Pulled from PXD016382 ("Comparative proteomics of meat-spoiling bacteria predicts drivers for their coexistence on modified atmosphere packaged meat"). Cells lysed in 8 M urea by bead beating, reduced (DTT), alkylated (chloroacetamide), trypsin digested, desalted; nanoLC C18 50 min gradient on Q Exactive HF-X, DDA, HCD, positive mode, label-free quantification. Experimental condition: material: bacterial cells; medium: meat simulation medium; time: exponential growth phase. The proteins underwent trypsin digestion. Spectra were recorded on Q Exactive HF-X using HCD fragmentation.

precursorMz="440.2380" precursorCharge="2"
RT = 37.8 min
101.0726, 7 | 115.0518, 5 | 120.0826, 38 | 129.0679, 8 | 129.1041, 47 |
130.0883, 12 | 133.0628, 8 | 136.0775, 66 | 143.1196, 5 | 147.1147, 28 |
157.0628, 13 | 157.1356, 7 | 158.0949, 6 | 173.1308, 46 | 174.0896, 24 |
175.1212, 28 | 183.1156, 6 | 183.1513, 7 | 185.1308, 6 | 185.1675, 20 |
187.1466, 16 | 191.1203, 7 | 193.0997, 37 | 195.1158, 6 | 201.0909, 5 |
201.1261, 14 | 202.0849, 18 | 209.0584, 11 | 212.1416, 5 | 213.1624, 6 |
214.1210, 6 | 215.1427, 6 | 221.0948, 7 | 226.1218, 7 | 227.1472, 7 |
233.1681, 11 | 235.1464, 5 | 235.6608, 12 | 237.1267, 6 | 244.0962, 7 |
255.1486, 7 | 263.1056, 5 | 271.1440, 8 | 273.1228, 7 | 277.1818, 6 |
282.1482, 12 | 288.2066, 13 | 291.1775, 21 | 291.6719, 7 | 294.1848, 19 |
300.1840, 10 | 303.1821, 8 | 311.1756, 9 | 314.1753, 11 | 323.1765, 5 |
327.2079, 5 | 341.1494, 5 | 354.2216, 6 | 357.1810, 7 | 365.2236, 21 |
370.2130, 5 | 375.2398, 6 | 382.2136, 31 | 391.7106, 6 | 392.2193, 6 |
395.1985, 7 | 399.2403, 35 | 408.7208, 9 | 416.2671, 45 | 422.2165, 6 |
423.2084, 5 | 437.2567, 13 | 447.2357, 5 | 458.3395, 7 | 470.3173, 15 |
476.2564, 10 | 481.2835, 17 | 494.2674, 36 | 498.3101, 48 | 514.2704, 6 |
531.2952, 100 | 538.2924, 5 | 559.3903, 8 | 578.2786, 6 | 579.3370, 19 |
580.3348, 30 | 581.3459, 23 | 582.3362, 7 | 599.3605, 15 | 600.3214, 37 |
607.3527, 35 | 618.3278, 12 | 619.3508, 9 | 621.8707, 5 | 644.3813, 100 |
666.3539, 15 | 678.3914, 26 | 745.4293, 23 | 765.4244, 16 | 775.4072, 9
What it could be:
1. NSAIEAFK: firm, 99%
Mods: none | Formula: C39H62N10O13 | Calculated monoisotopic mass: 878.4498 Da | Bonds covered: 7 of 7 | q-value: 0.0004 | Specificity: one end was not made by the enzyme
Assigned peaks:
F immonium: 120.0826
y1-H2O: 129.1041
y1-NH3: 130.0883
y1: 147.1147
a2: 174.0896
b2: 202.0849
b3: 273.1228
y2: 294.1848
y3: 365.2236
y4-H2O: 476.2564
y4: 494.2674
y5: 607.3527
y6: 678.3914
y7: 765.4244